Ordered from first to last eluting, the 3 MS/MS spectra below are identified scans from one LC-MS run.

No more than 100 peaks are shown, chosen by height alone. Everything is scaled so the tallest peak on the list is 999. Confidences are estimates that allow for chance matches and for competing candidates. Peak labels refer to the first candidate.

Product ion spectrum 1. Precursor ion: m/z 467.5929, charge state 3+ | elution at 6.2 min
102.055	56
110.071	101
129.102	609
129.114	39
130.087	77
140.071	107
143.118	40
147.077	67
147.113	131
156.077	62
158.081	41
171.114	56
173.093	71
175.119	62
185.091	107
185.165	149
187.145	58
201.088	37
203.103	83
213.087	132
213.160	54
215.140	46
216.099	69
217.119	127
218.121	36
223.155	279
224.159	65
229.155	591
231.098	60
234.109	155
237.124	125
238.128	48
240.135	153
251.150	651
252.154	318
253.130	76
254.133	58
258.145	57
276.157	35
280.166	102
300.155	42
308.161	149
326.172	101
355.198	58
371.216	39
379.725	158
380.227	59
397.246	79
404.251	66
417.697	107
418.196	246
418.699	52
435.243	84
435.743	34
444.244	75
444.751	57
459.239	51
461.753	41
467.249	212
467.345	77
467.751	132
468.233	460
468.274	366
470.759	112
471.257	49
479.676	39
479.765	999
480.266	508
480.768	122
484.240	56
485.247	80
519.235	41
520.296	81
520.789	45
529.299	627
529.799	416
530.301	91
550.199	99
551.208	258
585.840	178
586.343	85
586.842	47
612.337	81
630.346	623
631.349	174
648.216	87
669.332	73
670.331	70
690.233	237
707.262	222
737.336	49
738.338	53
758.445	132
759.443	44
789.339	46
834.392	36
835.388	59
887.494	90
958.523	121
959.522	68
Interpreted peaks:
* 147.113 = y1
* 276.157 = y2
* 404.251 = y3
* 630.346 = y5
* 758.445 = y6
* 379.725 = y6^2+
* 887.494 = y7
* 444.244 = y7^2+
* 958.523 = y8
* 479.765 = y8^2+
* 529.299 = y9^2+
* 585.840 = y10^2+
* 231.098 = b2
* 129.102 = y1-H2O
* 130.087 = y1-NH3
* 258.145 = y2-H2O
* 612.337 = y5-H2O
* 371.216 = y6-NH3^2+
* 435.243 = y7-H2O^2+
* 470.759 = y8-H2O^2+
* 520.296 = y9-H2O^2+
* 520.789 = y9-NH3^2+
* 213.087 = b2-H2O
* 326.172 = b3-H2O
* 102.055 = a1
* 203.103 = a2
* 300.155 = VAE internal
* 355.198 = EKP internal
* 484.240 = EKPE internal
* 380.227 = y6^2+ isotope
* 435.743 = y7-H2O^2+ isotope
* 471.257 = y8-H2O^2+ isotope
* 480.266 = y8^2+ isotope
* 480.768 = y8^2+ 2nd isotope
* 529.799 = y9^2+ isotope
* 530.301 = y9^2+ 2nd isotope
* 586.343 = y10^2+ isotope
* 586.842 = y10^2+ 2nd isotope
* 631.349 = y5 isotope
* 759.443 = y6 isotope
* 959.522 = y8 isotope
Suggested sequence: ETLVAEKPEKEK
Chance of being right: 99%
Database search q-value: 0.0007

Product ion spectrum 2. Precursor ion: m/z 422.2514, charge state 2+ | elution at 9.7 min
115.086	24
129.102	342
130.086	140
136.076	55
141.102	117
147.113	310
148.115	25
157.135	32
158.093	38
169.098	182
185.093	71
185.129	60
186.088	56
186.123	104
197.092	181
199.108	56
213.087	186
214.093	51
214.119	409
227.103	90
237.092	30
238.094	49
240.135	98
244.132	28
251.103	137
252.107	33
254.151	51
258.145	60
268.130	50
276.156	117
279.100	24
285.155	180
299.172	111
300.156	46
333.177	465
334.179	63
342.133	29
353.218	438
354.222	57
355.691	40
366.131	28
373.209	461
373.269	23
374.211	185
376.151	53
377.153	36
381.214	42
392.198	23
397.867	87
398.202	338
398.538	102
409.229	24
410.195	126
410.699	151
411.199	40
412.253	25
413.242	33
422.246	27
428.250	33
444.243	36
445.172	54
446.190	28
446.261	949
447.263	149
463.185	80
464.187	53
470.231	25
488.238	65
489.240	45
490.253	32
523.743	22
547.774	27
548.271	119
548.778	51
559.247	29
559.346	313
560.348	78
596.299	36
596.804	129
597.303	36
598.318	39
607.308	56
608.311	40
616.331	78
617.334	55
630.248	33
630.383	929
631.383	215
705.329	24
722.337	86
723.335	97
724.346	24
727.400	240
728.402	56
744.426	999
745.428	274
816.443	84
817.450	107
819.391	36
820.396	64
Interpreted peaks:
* 147.113 = y1
* 276.156 = y2
* 333.177 = y3
* 446.261 = y4
* 559.346 = y5
* 630.383 = y6
* 744.426 = y7
* 214.119 = b2
* 285.155 = b3
* 129.102 = y1-H2O
* 130.086 = y1-NH3
* 258.145 = y2-H2O
* 428.250 = y4-H2O
* 727.400 = y7-NH3
* 197.092 = b2-NH3
* 268.130 = b3-NH3
* 381.214 = b4-NH3
* 186.123 = a2
* 413.242 = prec-H2O^2+
* 157.135 = AI-CO internal
* 158.093 = NA-CO internal
* 185.129 = AI internal
* 186.088 = NA internal
* 299.172 = NAI internal
* 300.156 = IGE internal
* 412.253 = NAII internal
* 148.115 = y1 isotope
* 334.179 = y3 isotope
* 447.263 = y4 isotope
* 560.348 = y5 isotope
* 631.383 = y6 isotope
* 728.402 = y7-NH3 isotope
* 745.428 = y7 isotope
Suggested sequence: VNAIIGEK
Chance of being right: 99%
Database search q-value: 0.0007

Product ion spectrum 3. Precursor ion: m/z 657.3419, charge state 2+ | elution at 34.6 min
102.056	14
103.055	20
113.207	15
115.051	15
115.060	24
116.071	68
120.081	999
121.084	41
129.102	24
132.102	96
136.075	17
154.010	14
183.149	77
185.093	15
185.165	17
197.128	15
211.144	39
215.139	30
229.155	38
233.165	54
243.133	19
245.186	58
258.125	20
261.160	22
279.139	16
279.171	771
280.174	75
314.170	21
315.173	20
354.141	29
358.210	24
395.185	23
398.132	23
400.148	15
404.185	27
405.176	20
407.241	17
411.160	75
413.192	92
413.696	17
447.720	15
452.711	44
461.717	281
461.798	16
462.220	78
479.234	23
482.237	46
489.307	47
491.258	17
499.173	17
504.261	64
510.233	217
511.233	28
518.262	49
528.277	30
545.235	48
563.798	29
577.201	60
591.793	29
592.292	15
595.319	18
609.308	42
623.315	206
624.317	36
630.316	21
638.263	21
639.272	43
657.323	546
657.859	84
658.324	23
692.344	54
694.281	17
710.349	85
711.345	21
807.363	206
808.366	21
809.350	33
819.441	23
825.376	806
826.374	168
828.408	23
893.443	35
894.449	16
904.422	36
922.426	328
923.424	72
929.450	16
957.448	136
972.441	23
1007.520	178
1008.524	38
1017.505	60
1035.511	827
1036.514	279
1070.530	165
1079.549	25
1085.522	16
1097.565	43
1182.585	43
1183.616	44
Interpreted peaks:
* 132.102 = y1
* 279.171 = y2
* 489.307 = y4
* 354.141 = b3
* 411.160 = b4
* 510.233 = b5
* 623.315 = b6
* 710.349 = b7
* 825.376 = b8
* 413.192 = b8^2+
* 922.426 = b9
* 461.717 = b9^2+
* 1035.511 = b10
* 518.262 = b10^2+
* 1182.585 = b11
* 591.793 = b11^2+
* 261.160 = y2-H2O
* 692.344 = b7-H2O
* 807.363 = b8-H2O
* 404.185 = b8-H2O^2+
* 904.422 = b9-H2O
* 452.711 = b9-H2O^2+
* 1017.505 = b10-H2O
* 482.237 = a5
* 595.319 = a6
* 1007.520 = a10
* 183.149 = PI-CO internal
* 211.144 = PI internal
* 358.210 = PIF internal
* 407.241 = HGVI internal
* 102.056 = imm E
* 120.081 = imm F
* 121.084 = imm F isotope
* 280.174 = y2 isotope
* 413.696 = b8^2+ isotope
* 462.220 = b9^2+ isotope
* 511.233 = b5 isotope
* 592.292 = b11^2+ isotope
* 624.317 = b6 isotope
* 808.366 = b8-H2O isotope
* 826.374 = b8 isotope
* 923.424 = b9 isotope
* 1008.524 = a10 isotope
* 1036.514 = b10 isotope
Suggested sequence: SEHGVISDPIFL
Chance of being right: 99%
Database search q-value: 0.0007

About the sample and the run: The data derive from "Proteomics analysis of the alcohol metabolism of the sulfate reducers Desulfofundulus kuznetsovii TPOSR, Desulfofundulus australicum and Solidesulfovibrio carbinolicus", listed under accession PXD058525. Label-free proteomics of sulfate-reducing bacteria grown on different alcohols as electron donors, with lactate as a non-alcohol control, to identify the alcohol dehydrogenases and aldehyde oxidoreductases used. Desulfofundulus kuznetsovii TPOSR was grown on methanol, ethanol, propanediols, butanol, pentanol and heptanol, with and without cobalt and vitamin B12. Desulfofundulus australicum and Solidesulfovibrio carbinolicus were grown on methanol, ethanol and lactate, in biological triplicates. Recorded for this sample: organism: Desulfofundulus kuznetsovii; strain: TPOSR; material: cells; genotype: wild type; treatment: electron donor: butanol; dose: 5 mM; medium: sulfate basal medium with cobalt and vitamin B12; time: mid-exponential phase; setting: 55 °C. The digest was prepared with trypsin. The instrument was Orbitrap Exploris 480, and the fragmentation method was HCD.